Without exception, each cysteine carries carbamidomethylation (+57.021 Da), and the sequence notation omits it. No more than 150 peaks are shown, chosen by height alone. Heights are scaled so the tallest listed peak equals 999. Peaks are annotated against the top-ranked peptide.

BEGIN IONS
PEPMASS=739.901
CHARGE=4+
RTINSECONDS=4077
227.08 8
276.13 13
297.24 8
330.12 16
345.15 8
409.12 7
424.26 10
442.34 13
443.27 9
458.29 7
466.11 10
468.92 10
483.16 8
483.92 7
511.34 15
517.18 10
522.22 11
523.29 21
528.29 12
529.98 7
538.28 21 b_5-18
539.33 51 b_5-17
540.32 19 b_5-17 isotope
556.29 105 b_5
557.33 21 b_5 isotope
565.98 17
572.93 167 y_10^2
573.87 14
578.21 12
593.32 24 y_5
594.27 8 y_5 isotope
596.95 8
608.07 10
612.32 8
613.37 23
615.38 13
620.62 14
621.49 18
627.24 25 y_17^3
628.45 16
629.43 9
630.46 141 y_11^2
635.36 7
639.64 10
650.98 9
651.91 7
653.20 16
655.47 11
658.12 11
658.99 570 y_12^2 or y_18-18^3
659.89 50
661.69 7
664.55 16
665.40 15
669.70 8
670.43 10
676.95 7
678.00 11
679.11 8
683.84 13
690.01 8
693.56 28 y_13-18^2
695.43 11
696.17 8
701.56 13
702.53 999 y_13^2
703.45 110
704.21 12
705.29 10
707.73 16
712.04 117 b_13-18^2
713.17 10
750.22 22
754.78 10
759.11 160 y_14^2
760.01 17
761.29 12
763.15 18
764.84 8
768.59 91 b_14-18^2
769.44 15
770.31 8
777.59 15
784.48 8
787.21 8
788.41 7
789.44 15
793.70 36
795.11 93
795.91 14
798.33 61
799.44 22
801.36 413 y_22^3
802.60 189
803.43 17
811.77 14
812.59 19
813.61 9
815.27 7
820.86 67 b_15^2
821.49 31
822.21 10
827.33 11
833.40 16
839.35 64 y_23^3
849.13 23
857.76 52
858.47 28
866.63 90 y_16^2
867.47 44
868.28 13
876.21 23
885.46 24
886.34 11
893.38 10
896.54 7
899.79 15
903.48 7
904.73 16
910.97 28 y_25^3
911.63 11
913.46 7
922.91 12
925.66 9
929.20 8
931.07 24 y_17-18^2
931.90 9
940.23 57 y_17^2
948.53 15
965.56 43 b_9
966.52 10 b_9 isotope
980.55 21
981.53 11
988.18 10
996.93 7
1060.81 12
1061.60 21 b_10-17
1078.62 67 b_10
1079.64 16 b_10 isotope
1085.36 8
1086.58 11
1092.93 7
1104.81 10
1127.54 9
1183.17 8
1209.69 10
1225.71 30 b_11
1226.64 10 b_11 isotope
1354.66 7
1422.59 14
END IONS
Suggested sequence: LLSQNPPSQIFQSLSGN[Deamidated]GRPLQPLAHR
Confidence in the match: 0.95
Alternatives: none
Molecular formula: C130H210N40O39
Calculated mass: 2955.5679 Da
Matched intensity: 64%
Bond coverage: 12 of 26
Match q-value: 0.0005

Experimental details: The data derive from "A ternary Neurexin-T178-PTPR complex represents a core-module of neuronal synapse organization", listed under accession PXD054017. The study covers Mus musculus and Rattus norvegicus. The proteins had been digested by trypsin. Tandem mass spectra were obtained by CID. Expect fragment mass errors of up to 0.5 m/z.